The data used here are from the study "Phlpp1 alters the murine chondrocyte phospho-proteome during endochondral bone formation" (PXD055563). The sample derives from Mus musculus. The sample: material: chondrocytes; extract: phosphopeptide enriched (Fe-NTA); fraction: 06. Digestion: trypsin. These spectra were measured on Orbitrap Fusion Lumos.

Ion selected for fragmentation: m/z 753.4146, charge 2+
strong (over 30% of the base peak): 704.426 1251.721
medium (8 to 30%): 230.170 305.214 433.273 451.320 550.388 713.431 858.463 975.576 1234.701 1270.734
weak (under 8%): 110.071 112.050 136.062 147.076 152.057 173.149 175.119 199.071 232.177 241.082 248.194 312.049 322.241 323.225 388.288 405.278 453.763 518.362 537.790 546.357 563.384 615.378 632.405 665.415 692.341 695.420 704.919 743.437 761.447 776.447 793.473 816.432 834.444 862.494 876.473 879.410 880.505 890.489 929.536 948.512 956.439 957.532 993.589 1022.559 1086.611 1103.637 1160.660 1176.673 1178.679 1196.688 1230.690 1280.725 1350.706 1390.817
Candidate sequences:
- (tmtpro)-QIS(ph)QDVK(tmtpro)	99%
Modifications: a TMTpro tag on the N-terminus, phosphorylation on S3 and a TMTpro tag on K7
Molecular formula: C50[13C]14H111N12[15N]4O22P
Calculated monoisotopic mass: 1504.8148 Da
Error: -0.1 ppm
Bond coverage: 6 of 6
Source protein: AMP deaminase 2 (Ampd2, Q9DBT5)
Protein positions: 111-117
Order taken from the database: none
Fragment ions:
- 305.214: tag ion
- 405.278: a1
- 433.273: b1
- 451.320: y1
- 518.362: a2
- 546.357: b2
- 550.388: y2
- 615.378: b3-H3PO4
- 665.415: y3
- 704.426: precursor-H3PO4++
- 743.437: b4-H3PO4
- 776.447: y4-NH3
- 793.473: y4
- 858.463: b5-H3PO4
- 862.494: y5-H3PO4
- 956.439: b5
- 957.532: b6-H3PO4
- 975.576: y6-H3PO4